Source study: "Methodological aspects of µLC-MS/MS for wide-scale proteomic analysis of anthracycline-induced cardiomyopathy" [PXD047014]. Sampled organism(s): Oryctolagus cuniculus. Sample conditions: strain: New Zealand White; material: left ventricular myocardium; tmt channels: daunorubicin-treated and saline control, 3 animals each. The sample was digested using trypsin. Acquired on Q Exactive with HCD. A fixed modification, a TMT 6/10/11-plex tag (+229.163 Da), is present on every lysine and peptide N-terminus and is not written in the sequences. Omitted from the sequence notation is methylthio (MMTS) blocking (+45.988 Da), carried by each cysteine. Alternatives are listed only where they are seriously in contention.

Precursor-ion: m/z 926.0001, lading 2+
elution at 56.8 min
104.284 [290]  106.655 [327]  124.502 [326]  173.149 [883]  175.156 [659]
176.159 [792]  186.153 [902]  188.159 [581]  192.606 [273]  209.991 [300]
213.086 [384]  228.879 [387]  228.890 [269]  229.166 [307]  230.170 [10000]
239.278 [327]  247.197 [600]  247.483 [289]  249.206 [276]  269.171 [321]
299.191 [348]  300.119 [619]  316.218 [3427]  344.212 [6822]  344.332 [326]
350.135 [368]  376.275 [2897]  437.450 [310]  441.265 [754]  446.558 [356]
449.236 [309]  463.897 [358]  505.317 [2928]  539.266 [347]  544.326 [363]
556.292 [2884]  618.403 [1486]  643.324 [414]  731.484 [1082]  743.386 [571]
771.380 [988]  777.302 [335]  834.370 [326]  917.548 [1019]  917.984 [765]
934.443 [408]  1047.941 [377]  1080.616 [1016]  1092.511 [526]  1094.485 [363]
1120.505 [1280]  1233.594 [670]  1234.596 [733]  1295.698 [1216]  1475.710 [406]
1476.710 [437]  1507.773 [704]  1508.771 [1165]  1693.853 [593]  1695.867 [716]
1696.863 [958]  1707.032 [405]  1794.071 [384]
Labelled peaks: y1 376.28, y2 505.32, y3 618.40, y4 731.48, y6 917.55, y7 1080.62, y9 1295.70, y11 1507.77, b1 344.21, b2 441.27, b3 556.29, b4 643.32, b5 771.38, b6 934.44, b8 1120.51, b9 1233.59, b11 1475.71, b3-NH3 539.27, a1 316.22, a5 743.39, a8 1092.51, internal PD 213.09, internal PDS 300.12, internal YGE 350.14, intact tag 230.17, b9 iso1 1234.60, b11 iso1 1476.71, y11 iso1 1508.77
Likeliest peptide: NPDSQYGELIEK (99%)
PTMs: only the fixed ones
Chemical formula: C76[13C]8H133N17[15N]2O27
Monoisotopic mass: 1849.9827 Da
Precursor mass error: +1.6 ppm
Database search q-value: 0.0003
Protein's organism: Oryctolagus cuniculus
Neutral mass: 1849.986 Da
Residues the ladder does not order: G7-E8